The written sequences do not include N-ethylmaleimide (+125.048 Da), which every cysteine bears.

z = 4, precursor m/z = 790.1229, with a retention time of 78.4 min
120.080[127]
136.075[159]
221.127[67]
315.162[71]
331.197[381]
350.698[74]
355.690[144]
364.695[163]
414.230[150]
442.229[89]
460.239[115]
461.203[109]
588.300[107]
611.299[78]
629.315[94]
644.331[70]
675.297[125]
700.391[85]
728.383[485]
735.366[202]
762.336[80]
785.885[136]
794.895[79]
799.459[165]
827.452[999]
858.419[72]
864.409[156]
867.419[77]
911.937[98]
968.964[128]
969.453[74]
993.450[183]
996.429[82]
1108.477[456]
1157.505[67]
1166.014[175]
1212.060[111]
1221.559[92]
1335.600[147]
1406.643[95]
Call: RHTFSVVPFTDVDSYANLDEEFQEPSK (0.99)
Mods: none
Chemical formula: C141H205N35O48
Precursor error: -1.6 ppm
Matched intensity: 93%
Bonds covered: 15 of 26
Protein: Eukaryotic translation initiation factor 3 subunit B (PRT1, A0A0K3CEB3)
Protein positions: 108-134
Residues the ladder does not order: R1-S5, P8-D11, V12-S14, P25-K27
Fragment matches: 331.20 (y3); 460.24 (y4); 588.30 (y5); 735.37 (y6); 864.41 (y7); 993.45 (y8); 1108.48 (y9); 1221.56 (y10); 1335.60 (y11); 1406.64 (y12); 1166.01 (y20^2+); 629.32 (b5); 315.16 (b5^2+); 728.38 (b6); 364.70 (b6^2+); 827.45 (b7); 414.23 (b7^2+); 644.33 (b11^2+); 794.90 (b14^2+); 911.94 (b16^2+); 968.96 (b17^2+); 1212.06 (b21^2+); 442.23 (y4-H2O); 1157.51 (y20-NH3^2+); 611.30 (b5-H2O); 355.69 (b6-H2O^2+); 785.89 (b14-H2O^2+); 867.42 (b15-H2O^2+); 700.39 (a6); 799.46 (a7); 461.20 (internal PFTD); 675.30 (internal PFTDVD); 120.08 (immonium F); 136.08 (immonium Y)

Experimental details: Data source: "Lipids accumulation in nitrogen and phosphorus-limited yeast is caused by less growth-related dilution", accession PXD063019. The study's record names Yarrowia lipolytica and Rhodotorula toruloides. Conditions of this sample: strain: IFO0880; material: cells; method: label-free data-dependent acquisition, Orbitrap Fusion Lumos. The protease here was trypsin. Which fragmentation method? HCD.